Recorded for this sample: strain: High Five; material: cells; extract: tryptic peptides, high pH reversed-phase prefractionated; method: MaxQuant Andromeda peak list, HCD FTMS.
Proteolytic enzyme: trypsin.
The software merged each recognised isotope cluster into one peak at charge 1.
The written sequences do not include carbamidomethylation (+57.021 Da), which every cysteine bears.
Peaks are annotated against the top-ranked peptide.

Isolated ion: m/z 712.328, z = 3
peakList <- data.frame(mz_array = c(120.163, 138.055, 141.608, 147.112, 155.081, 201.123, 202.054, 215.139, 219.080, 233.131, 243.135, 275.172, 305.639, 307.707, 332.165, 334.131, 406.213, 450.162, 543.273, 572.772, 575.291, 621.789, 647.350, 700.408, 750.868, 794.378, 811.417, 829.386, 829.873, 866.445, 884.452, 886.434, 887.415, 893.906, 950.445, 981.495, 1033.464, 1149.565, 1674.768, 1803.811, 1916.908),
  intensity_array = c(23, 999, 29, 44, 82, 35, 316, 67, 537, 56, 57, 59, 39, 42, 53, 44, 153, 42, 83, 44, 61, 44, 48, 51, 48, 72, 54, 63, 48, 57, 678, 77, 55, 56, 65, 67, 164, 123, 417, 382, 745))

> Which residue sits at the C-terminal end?
Lysine (K)

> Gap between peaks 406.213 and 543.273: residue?
The gap amounts to 137.060; the matching residue is histidine (H) at residue mass 137.059.

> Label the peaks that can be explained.
147.112 is y1, 275.172 is y2, 406.213 is y3, 543.273 is y4, 884.452 is y7, 1149.565 is y9, 575.291 is y9 2+, 750.868 is y12 2+, 794.378 is y13 2+, 1674.768 is y14, 1803.811 is y15, 1916.908 is y16, 219.080 is b2, 332.165 is b3, 829.386 is y14-NH3 2+, 893.906 is y15-NH3 2+, 950.445 is y16-NH3 2+, 155.081 is b2-CH4SO, 215.139 is internal IE-CO, 243.135 is internal IE

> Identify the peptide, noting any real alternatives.
AM(+15.99)IESSYSTHQPLMHMQK
How sure: very strong, 99%

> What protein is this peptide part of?
Cytokine-like nuclear factor N-PAC (LOC118270927, A0A9R0D701, Spodoptera frugiperda), residues 463 to 480; it is shared, with other genes numbering 2.

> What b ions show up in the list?
b2 and b3.

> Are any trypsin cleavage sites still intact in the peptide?
None present.

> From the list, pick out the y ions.
y1, y2, y3, y4, y7, y9, y12, y13, y14, y15 and y16.